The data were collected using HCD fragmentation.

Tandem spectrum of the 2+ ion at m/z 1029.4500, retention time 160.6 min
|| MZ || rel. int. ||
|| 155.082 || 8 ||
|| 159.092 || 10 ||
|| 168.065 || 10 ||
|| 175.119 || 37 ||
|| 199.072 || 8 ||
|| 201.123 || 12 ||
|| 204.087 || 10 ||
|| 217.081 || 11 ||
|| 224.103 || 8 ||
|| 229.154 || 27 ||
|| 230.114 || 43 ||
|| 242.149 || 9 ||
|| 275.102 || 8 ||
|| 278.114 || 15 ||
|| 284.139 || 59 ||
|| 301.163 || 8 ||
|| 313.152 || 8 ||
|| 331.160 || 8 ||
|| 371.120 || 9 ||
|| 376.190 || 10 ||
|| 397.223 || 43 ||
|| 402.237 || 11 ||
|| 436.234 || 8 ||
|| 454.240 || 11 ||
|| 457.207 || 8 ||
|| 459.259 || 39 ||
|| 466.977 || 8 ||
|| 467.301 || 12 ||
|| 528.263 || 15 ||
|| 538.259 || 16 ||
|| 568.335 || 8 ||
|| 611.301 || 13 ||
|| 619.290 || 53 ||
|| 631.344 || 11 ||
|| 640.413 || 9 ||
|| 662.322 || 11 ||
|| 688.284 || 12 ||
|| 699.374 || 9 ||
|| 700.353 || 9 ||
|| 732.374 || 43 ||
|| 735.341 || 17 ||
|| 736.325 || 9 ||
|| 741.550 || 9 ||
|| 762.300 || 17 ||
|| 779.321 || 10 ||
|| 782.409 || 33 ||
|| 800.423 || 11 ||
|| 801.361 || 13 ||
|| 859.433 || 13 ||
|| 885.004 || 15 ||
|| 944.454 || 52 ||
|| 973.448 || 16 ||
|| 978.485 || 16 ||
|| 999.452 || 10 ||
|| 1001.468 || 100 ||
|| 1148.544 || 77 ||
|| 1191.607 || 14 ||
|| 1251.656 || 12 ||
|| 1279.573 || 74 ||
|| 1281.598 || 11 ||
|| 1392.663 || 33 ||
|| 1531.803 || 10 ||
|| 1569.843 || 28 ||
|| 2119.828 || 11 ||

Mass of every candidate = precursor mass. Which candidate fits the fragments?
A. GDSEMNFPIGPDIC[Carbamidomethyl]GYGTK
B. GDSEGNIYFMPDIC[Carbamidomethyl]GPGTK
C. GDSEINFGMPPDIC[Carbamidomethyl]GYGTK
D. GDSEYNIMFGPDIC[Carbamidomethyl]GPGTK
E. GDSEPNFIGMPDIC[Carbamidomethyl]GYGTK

Answer: D

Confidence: 99%
Peak labels: 155.082 [int(GP)] | 199.072 [int(SE-H2O)] | 217.081 [int(SE)] | 278.114 [int(YN)] | 313.152 [int(GPGT)] | 371.120 [b4-H2O] | 402.237 [y4] | 459.259 [y5] | 619.290 [y6] | 732.374 [y7] | 762.300 [b7-NH3] | 779.321 [b7] | 944.454 [y9] | 1001.468 [y10] | 1148.544 [y11] | 1279.573 [y12] | 1392.663 [y13]